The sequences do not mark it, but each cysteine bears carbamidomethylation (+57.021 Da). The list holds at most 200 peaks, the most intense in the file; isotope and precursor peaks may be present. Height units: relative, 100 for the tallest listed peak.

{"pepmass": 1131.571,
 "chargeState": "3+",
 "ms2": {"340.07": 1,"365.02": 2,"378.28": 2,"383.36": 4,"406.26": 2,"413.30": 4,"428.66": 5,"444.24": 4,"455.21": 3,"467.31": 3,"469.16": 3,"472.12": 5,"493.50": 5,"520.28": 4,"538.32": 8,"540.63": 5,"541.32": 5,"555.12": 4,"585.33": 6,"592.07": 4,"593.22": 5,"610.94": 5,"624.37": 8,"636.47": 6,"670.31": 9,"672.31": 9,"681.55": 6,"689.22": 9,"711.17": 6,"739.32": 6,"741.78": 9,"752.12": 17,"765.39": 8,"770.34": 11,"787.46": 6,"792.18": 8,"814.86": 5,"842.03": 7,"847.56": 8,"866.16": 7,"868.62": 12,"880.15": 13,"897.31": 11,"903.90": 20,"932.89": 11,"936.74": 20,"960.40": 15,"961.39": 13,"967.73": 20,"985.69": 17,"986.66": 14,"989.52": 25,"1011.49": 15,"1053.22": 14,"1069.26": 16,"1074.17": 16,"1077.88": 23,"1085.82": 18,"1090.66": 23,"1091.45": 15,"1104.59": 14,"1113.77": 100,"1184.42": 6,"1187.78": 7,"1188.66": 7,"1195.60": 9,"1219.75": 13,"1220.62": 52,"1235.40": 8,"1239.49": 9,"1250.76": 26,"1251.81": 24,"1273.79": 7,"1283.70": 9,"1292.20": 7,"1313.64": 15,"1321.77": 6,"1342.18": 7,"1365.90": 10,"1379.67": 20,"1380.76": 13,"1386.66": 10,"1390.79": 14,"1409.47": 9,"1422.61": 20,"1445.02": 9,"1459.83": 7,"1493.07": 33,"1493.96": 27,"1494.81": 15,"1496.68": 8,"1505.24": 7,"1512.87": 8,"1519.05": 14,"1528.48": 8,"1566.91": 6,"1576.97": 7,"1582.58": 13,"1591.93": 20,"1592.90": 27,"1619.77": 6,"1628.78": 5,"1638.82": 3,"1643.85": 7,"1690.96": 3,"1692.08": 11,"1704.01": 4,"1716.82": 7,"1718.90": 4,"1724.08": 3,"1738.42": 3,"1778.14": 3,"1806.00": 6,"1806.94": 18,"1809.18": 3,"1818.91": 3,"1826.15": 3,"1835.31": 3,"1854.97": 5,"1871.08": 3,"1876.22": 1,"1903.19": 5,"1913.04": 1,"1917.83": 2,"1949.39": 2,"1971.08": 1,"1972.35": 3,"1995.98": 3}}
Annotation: y(11) 1220.62; y(11) 2+ 610.94; y(12) 1321.77; y(13) 1422.61; y(22) 2+ 1195.60; b(7) 792.18; b(16) 2+ 880.15; b(17) 2+ 936.74; b(18) 1971.08; b(30) 2+ 1619.77; y(5)-NH3 538.32; b(12)-H2O 1313.64; b(17)-NH3 1854.97
Peptide: FGSGWAWLVVNNGQLEIVTTPNQDNPLTEGK(+8)
Estimated probability: 55%
Other possibilities: none
Measured neutral mass: 3391.691 Da

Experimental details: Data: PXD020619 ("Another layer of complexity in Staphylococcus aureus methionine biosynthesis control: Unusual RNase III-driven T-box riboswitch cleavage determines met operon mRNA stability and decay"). Organism: Staphylococcus aureus subsp. aureus str. Newman. Experimental condition: strain: Newman; material: cells; medium: chemically defined medium without methionine; treatment: methionine addition after methionine deprivation; dose: 10 mM methionine. Proteins were digested with trypsin. Low-resolution MS/MS; allow 0.5 m/z on fragment masses.